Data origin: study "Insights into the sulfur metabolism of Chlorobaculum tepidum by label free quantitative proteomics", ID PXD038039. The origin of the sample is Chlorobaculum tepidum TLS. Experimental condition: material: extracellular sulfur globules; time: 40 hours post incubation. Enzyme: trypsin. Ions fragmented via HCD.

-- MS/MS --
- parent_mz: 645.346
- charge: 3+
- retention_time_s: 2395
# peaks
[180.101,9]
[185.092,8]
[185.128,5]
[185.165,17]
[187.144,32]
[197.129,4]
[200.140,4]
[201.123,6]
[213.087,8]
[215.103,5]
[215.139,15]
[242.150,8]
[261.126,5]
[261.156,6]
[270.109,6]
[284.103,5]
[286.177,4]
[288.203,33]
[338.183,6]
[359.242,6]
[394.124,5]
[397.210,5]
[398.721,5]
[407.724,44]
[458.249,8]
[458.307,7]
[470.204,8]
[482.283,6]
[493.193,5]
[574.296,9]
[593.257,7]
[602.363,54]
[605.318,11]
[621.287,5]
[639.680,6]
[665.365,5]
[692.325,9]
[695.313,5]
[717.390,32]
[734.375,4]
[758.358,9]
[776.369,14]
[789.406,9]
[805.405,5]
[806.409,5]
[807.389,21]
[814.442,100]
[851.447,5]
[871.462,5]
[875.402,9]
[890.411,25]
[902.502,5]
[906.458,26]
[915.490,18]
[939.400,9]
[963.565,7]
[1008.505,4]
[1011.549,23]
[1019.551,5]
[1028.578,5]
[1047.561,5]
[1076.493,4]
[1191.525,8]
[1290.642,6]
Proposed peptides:
1) TIAKDYDVLTPDGSVALR, 99%
Molecular formula: C85H140N22O29; Matched intensity: 65%; Backbone bonds with an ion: 11 of 17; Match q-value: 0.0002; Neutral mass: 1933.016 Da; Order not shown by the fragments: T1-I2, K4-D7, G13-S14, L17-R18
Fragment annotation:
185.092  int PD-CO
185.128  int IA
187.144  a2
197.129  b2-H2O
200.140  int AK
213.087  int PD
215.103  int DV
215.139  b2
270.109  int PDG
286.177  b3
288.203  y2
359.242  y3
394.124  int DYD
398.721  y8-H2O(2+)
407.724  y8(2+)
458.249  y9(2+)
458.307  y4
493.193  int DYDV
602.363  y6
717.390  y7
807.389  b7
814.442  y8
851.447  y16-H2O(2+)
871.462  b17-H2O(2+)
906.458  b8
915.490  y9
1011.549  y10-NH3
1019.551  b9
1028.578  y10